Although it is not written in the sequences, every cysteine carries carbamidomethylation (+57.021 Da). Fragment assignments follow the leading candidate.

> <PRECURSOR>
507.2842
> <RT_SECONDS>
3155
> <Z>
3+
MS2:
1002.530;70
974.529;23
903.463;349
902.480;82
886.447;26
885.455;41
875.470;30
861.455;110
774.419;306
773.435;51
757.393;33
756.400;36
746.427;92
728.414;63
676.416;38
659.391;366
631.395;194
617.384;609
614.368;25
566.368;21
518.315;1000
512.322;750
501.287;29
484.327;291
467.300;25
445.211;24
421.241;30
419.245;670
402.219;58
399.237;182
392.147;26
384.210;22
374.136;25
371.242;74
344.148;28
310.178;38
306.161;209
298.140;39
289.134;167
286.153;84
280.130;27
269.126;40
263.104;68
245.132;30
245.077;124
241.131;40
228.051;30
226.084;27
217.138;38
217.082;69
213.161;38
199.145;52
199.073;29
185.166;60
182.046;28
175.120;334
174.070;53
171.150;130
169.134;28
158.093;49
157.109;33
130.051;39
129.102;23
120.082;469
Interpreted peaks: 175.120 y1 +R, 306.161 y2 +M, 419.245 y3 +I, 518.315 y4 +V, 617.384 y5 +V, 746.427 y6 +E, 861.455 y7 +N(deam), 286.153 b2 +RE, 399.237 b3 +L, 512.322 b4 +L, 659.391 b5 +F, 774.419 b6 +N(deam), 903.463 b7 +E, 1002.530 b8 +V, 157.109 y1-H2O, 158.093 y1-NH3, 289.134 y2-NH3, 402.219 y3-NH3, 728.414 y6-H2O, 269.126 b2-NH3, 757.393 b6-NH3, 885.455 b7-H2O, 371.242 a3, 484.327 a4, 631.395 a5, 875.470 a7, 974.529 a8, 171.150 internal VV-CO, 185.166 internal VI-CO, 199.145 internal VV, 213.161 internal VI, 217.082 internal N(deam)E-CO, 217.138 internal IM-CO, 245.077 internal N(deam)E, 245.132 internal IM, 263.104 internal FN(deam), 344.148 internal N(deam)EV, 374.136 internal FN(deam)E-H2O, 392.147 internal FN(deam)E, 120.082 imm. F
ID: RELLFN(deam)EVVIMR (confidence 0.99)
Molecular formula: C68H114N18O19S; Error: +5.2 ppm; Explained intensity: 90%; Backbone bonds with an ion: 10 of 11; Precursor neutral mass: 1518.831 Da; Residues whose order the peaks leave open: R1-E2

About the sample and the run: Sample source (organism): Homo sapiens. Cleaved with trypsin. MS/MS fragmentation: HCD.